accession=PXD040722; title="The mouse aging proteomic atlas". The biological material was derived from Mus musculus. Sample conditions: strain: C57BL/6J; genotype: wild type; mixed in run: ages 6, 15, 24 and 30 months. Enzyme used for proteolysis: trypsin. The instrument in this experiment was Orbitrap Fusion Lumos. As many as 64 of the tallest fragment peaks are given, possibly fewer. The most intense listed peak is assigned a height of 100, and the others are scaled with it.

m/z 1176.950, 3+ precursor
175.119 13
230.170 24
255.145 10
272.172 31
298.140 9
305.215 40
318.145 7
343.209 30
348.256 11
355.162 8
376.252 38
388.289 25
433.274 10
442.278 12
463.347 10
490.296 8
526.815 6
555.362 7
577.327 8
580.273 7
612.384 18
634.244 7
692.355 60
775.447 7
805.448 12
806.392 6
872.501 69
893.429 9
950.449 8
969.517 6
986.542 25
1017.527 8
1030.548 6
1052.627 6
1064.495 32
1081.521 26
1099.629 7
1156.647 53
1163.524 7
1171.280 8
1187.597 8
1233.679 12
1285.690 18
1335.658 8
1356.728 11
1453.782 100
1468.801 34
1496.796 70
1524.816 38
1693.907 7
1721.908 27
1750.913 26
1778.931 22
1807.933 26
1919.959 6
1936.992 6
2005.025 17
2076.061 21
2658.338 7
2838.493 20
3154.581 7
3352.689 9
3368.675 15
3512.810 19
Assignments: y1+ 175.119, y2-NH3+ 255.145, y2+ 272.172, int PEA 298.140, tag ion 305.215, int PYG 318.145, y3+ 343.209, a1+ 348.256, int GPEA 355.162, b1+ 376.252, b2+ 433.274, y4+ 442.278, b3+ 490.296, y5+ 555.362, b4+ 577.327, int PQGPEA 580.273, y6+ 612.384, b5+ 692.355, y7+ 775.447, b7+ 806.392, y8+ 872.501, b8+ 893.429, b9+ 950.449, y9-NH3+ 969.517, y9+ 986.542, b10+ 1064.495, y10+ 1099.629, y11+ 1156.647, precursor-NH3+++ 1171.280, y12+ 1285.690, y13+ 1356.728, y14+ 1453.782, a11+ 1468.801, b11+ 1496.796, y15+ 1524.816, a13+ 1693.907, b13+ 1721.908, y17+ 1750.913, b14+ 1778.931, y18+ 1807.933, b16+ 2005.025, b17+ 2076.061
ID: [TMTpro]-AGGSN[Deamidated]GGSGNK[TMTpro]PQGPEAPAEGLNPYGLVAPR
Chance of being right: 99%
Modifications: a TMTpro tag on the N-terminus, deamidation on N5 and a TMTpro tag on K11 | Elemental formula: C140[13C]14H244N40[15N]4O50 | Calculated mass: 3527.8254 Da | Protein match: Fermitin family homolog 3 (Fermt3, Q8K1B8) | Position in protein: 478-508 | Precursor neutral mass: 3527.828 Da